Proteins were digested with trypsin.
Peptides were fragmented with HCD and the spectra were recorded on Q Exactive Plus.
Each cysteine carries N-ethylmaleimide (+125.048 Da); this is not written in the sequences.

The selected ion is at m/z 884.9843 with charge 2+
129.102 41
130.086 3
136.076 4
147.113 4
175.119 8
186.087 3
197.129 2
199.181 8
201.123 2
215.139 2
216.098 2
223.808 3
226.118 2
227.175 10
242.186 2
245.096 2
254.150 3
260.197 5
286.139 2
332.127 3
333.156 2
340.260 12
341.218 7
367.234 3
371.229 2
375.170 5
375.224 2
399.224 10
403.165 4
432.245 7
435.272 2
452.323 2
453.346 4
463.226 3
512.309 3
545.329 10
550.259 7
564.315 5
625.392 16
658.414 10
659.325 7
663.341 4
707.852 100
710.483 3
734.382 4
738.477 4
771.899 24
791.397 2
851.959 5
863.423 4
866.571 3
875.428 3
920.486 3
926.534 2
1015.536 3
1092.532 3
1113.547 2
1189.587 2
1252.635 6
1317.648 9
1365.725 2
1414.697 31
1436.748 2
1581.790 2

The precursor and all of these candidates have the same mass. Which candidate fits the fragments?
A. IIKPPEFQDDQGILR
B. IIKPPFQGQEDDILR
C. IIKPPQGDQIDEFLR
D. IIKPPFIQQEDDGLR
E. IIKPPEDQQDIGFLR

Answer: C

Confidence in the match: 0.99
Labelled peaks:
m/z 175.119: y1
m/z 186.087: QG internal
m/z 199.181: a2
m/z 226.118: PQ internal
m/z 227.175: b2
m/z 242.186: IK internal
m/z 435.272: y3
m/z 452.323: b4
m/z 564.315: y4
m/z 659.325: y11²⁺
m/z 707.852: y12²⁺
m/z 771.899: y13²⁺
m/z 920.486: y7
m/z 1092.532: y9
m/z 1317.648: y11
m/z 1414.697: y12